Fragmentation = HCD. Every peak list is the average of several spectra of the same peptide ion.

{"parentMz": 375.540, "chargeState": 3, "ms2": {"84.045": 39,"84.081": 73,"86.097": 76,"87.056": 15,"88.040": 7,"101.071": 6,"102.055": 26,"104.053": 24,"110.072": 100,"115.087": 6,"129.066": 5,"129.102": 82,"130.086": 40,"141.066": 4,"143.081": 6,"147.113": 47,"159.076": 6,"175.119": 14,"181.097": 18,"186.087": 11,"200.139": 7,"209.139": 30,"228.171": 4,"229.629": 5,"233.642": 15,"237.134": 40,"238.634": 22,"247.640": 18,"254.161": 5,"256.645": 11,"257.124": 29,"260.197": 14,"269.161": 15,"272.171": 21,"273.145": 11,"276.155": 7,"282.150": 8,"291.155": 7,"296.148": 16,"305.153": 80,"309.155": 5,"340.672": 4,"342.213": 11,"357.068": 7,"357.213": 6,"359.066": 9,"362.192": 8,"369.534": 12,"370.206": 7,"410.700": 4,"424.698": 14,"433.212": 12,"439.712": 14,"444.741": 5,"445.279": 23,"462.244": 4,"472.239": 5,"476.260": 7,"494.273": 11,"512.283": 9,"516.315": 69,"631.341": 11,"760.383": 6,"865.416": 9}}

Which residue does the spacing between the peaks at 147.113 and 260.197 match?
Taking the difference yields 113.084, in agreement with leucine or isoleucine (L/I), residue mass 113.084.

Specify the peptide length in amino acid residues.
Length: 10 residues.

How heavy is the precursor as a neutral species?
(m/z − 1.00728) × 3 = 1123.598 Da.

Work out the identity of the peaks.
m/z 147.113: y1
m/z 260.197: y2
m/z 445.279: y4
m/z 516.315: y5
m/z 631.341: y6
m/z 760.383: y7
m/z 444.741: y8^2+
m/z 237.134: b2
m/z 494.273: b4
m/z 247.640: b4^2+
m/z 305.153: b5^2+
m/z 340.672: b6^2+
m/z 865.416: b8
m/z 433.212: b8^2+
m/z 129.102: y1-H2O
m/z 130.086: y1-NH3
m/z 357.213: y3-NH3
m/z 476.260: b4-H2O
m/z 238.634: b4-H2O^2+
m/z 296.148: b5-H2O^2+
m/z 424.698: b8-NH3^2+
m/z 209.139: a2
m/z 369.534: parent-H2O^3+
m/z 115.087: AA-CO internal
m/z 143.081: AA internal
m/z 186.087: AN internal
m/z 228.171: VK internal
m/z 257.124: AAN internal
m/z 370.206: AANI internal
m/z 472.239: VKEN[Deamidated] internal
m/z 84.045: imm. E-H2O
m/z 84.081: imm. K-NH3
m/z 86.097: imm. L/I
m/z 87.056: imm. N
m/z 102.055: imm. E
m/z 110.072: imm. H

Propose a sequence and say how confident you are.
HVKEN[Deamidated]AANIK
Confidence: 99%

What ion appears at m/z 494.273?
m/z 494.273 corresponds to b4, i.e. the first 4 residues (HVKE), charge 1+.

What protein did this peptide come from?
Tryptophanase (tnaA, P0A853), residues 441 to 450.

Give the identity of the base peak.
m/z 110.072 represents imm. H, namely the immonium ion of histidine.